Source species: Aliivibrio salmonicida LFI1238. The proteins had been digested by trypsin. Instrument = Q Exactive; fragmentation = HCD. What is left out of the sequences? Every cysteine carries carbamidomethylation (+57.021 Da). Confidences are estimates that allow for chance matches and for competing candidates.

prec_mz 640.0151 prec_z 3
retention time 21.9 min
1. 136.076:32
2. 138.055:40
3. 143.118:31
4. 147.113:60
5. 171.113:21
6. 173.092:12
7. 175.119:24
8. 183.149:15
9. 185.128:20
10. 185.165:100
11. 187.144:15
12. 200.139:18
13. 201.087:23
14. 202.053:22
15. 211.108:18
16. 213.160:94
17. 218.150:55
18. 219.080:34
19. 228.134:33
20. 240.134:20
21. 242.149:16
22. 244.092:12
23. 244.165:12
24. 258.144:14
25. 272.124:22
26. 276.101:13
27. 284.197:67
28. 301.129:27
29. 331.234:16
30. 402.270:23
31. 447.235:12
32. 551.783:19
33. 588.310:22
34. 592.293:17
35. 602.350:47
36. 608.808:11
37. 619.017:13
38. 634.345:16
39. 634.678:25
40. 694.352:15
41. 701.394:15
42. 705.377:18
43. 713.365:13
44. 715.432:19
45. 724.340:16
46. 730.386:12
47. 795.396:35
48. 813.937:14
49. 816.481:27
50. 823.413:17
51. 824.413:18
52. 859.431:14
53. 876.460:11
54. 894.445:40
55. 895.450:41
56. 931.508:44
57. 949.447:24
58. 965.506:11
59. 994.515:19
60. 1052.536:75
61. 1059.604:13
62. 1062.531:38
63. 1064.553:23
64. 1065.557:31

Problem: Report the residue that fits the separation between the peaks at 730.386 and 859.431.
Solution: Here the gap is 129.045, a match for glutamate (E) with its residue mass of 129.043.

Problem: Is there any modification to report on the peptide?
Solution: Yes. Modification(s): oxidation on M3.

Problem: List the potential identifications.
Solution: KVM[+15.9949]QLNEKDTIAEALAK
Conf.: firm, 99%

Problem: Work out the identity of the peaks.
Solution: 147.113 is y1; 218.150 is y2; 602.350 is y6; 931.508 is y9; 816.481 is y8; 634.678 is precursor-17^3 isotope; 402.270 is y4; 272.124 is internal-AEA; 715.432 is y7; 551.783 is b9^2; 200.139 is y2-18; 331.234 is y3; 634.345 is precursor-17^3; 859.431 is b7; 1059.604 is y10; 713.365 is b6-17; 730.386 is b6

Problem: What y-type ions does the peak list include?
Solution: y1, y2, y3, y4, y6, y7, y8, y9 and y10.

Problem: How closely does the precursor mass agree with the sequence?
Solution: The theoretical m/z is 640.0153, which gives an error of -0.3 ppm.